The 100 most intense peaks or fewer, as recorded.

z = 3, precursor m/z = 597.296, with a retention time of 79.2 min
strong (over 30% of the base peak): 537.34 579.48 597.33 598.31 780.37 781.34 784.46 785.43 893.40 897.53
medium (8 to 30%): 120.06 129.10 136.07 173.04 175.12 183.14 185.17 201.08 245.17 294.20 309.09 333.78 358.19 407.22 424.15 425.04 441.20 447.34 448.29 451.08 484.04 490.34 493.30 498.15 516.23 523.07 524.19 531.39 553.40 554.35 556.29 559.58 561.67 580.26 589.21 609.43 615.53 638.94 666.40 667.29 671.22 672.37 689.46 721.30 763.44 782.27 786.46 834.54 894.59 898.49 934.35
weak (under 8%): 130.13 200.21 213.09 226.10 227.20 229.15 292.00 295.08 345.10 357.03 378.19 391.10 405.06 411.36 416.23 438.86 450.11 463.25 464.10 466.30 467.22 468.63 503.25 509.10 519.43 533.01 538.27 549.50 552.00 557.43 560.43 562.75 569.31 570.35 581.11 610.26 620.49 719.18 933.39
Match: (cam)-NHDLENLLLDDFFK
Assignment confidence: 40%
Next best: NH(cam)DLENLLLDDFFK - 30%; something unlisted - 30%
Too few site-determining ions to place the modification firmly.
Assignments under the best match: 120.06 is imm(F); 129.10 is y(1)-18; 294.20 is y(2); 309.09 is b(2); 424.15 is b(3); 441.20 is y(3); 447.34 is b(7)(2+); 537.34 is b(4); 556.29 is y(4); 666.40 is b(5) or b(11)-18(2+); 671.22 is y(5); 780.37 is b(6); 781.34 is b(6) M+1; 784.46 is y(6); 785.43 is y(6) M+1; 893.40 is b(7); 894.59 is b(7) M+1; 897.53 is y(7); 898.49 is y(7) M+1

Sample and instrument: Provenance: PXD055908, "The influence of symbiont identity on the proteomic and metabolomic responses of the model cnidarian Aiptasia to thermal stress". The sample material stems from Exaiptasia diaphana. The sample: material: host tissue fraction (symbionts removed). The protein sample was treated with trypsin for digestion. The fragmentation method was HCD, and the measurements were made on Orbitrap Fusion Lumos. MS2 resolution: low (0.5 m/z tolerance).